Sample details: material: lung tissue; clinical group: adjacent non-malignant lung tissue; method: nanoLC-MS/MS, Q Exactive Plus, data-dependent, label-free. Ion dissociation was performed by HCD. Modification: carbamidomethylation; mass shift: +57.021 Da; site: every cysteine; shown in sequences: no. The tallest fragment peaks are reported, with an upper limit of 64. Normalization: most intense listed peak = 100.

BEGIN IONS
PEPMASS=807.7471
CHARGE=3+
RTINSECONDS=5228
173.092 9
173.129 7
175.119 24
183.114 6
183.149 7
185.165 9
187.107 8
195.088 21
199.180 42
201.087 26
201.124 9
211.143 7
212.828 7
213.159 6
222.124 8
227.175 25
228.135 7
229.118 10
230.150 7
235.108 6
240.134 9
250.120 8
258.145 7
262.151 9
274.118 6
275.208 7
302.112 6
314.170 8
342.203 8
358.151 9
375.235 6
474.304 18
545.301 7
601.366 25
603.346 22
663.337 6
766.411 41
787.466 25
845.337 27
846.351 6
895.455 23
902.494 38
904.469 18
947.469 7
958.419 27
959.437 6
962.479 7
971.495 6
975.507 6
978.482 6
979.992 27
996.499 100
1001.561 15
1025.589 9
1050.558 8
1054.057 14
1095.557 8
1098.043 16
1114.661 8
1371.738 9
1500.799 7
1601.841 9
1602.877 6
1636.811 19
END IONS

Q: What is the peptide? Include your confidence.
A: ILDWEKPLN[+0.9840]DTVTEYEVISR [95%]

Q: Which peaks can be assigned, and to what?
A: 175.12 [y1], 262.15 [y2], 375.24 [y3], 474.30 [y4], 603.35 [y5], 766.41 [y6], 895.46 [y7], 996.50 [y8], 1095.56 [y9], 1636.81 [y14], 947.47 [y16^2], 227.18 [b2], 342.20 [b3], 978.48 [y8-H2O], 199.18 [a2], 173.13 [int. TV-CO], 183.11 [int. TV-H2O], 183.15 [int. PL-CO], 185.17 [int. VI-CO], 201.12 [int. TV], 211.14 [int. PL], 213.16 [int. VI], 229.12 [int. LD], 230.15 [int. EK-CO], 240.13 [int. EK-H2O], 258.15 [int. EK], 274.12 [int. DW-CO], 302.11 [int. DW]

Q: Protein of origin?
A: Target of Nesh-SH3 (ABI3BP, Q7Z7G0), residues 850 to 869.

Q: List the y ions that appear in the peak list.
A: y1, y2, y3, y4, y5, y6, y7, y8, y9, y14 and y16.

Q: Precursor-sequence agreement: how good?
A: +3.4 ppm, based on a calculated m/z of 807.7443.